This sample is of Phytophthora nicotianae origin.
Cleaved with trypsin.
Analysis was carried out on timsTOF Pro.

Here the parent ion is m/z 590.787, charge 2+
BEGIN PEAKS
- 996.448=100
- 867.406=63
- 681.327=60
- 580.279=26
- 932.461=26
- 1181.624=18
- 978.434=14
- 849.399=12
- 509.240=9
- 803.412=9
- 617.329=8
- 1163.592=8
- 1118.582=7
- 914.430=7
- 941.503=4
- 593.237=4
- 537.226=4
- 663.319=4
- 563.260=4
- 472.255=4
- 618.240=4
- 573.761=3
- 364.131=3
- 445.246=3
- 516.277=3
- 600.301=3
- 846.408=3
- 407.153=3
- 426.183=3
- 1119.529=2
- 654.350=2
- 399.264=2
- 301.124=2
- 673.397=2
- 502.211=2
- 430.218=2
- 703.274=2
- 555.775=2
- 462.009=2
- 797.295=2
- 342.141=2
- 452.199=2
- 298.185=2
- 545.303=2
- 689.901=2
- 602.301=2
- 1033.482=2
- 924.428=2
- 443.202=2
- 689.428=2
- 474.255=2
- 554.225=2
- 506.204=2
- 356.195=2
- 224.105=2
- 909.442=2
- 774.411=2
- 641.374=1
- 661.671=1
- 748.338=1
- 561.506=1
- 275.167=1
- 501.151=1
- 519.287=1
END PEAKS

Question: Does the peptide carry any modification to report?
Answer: Yes, this peptide has oxidation on M7.

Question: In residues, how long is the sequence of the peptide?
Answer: A total of 10 residues.

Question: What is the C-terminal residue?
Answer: Lysine, K.

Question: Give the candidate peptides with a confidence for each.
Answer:
  AIEWTAM(ox)SQK: 99%

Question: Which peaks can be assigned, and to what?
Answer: 996.448 = y8; 867.406 = y7; 681.327 = y6; 580.279 = y5; 978.434 = y8-H2O; 849.399 = y7-H2O; 509.240 = y4; 803.412 = y7-CH4SO; 617.329 = y6-CH4SO; 663.319 = y6-H2O; 516.277 = y5-CH4SO